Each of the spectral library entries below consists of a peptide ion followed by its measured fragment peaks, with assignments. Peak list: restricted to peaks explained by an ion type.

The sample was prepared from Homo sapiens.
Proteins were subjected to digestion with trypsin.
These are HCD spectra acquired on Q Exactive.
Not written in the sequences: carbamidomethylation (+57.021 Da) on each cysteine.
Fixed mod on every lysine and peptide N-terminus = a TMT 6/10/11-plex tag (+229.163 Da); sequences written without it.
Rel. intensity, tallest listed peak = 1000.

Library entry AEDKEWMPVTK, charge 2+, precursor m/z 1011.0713
Peak: 230.17, Intensity: 1000 cleaved tag
Peak: 273.21, Intensity: 54 a1
Peak: 301.21, Intensity: 80 b1
Peak: 376.28, Intensity: 348 y1
Peak: 402.26, Intensity: 23 a2
Peak: 430.25, Intensity: 90 b2
Peak: 477.32, Intensity: 305 y2
Peak: 487.31, Intensity: 22 internal-KE
Peak: 545.28, Intensity: 367 b3
Peak: 576.39, Intensity: 46 y3
Peak: 609.34, Intensity: 67 b6 2+
Peak: 673.45, Intensity: 871 y4
Peak: 674.85, Intensity: 127 b7 2+
Peak: 723.38, Intensity: 42 b8 2+
Peak: 738.94, Intensity: 273 y8 2+
Peak: 772.92, Intensity: 45 b9 2+
Peak: 796.46, Intensity: 42 y9 2+
Peak: 804.49, Intensity: 185 y5
Peak: 823.45, Intensity: 19 b10 2+
Peak: 860.98, Intensity: 22 y10 2+
Peak: 902.54, Intensity: 122 b4
Peak: 990.56, Intensity: 149 y6
Peak: 1002.07, Intensity: 81 precursor-H2O 2+
Peak: 1002.57, Intensity: 110 precursor-NH3 2+
Peak: 1003.58, Intensity: 131 a5
Peak: 1031.58, Intensity: 348 b5
Peak: 1101.59, Intensity: 18 y7-H2O
Peak: 1119.60, Intensity: 63 y7
Peak: 1189.66, Intensity: 183 a6
Peak: 1217.66, Intensity: 304 b6
Peak: 1348.70, Intensity: 373 b7
Peak: 1476.86, Intensity: 102 y8
Peak: 1516.83, Intensity: 44 a9
Peak: 1544.82, Intensity: 89 b9
Reliability: 99%

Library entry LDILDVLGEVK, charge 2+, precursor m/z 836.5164
Peak: 102.06, Intensity: 128 imm E
Peak: 230.17, Intensity: 1000 cleaved tag
Peak: 286.14, Intensity: 53 internal-GEV
Peak: 315.26, Intensity: 107 a1
Peak: 343.26, Intensity: 185 b1
Peak: 376.28, Intensity: 898 y1
Peak: 458.28, Intensity: 579 b2
Peak: 475.35, Intensity: 208 y2
Peak: 543.37, Intensity: 56 a3
Peak: 571.37, Intensity: 195 b3
Peak: 604.39, Intensity: 85 y3
Peak: 661.41, Intensity: 248 y4
Peak: 684.45, Intensity: 126 b4
Peak: 774.50, Intensity: 162 y5
Peak: 799.48, Intensity: 553 b5
Peak: 873.56, Intensity: 175 y6
Peak: 898.55, Intensity: 169 b6
Peak: 988.60, Intensity: 133 y7
Peak: 1011.63, Intensity: 90 b7
Peak: 1068.65, Intensity: 49 b8
Peak: 1101.68, Intensity: 86 y8
Peak: 1197.70, Intensity: 95 b9
Peak: 1214.76, Intensity: 71 y9
Peak: 1329.79, Intensity: 67 y10
Reliability: 99%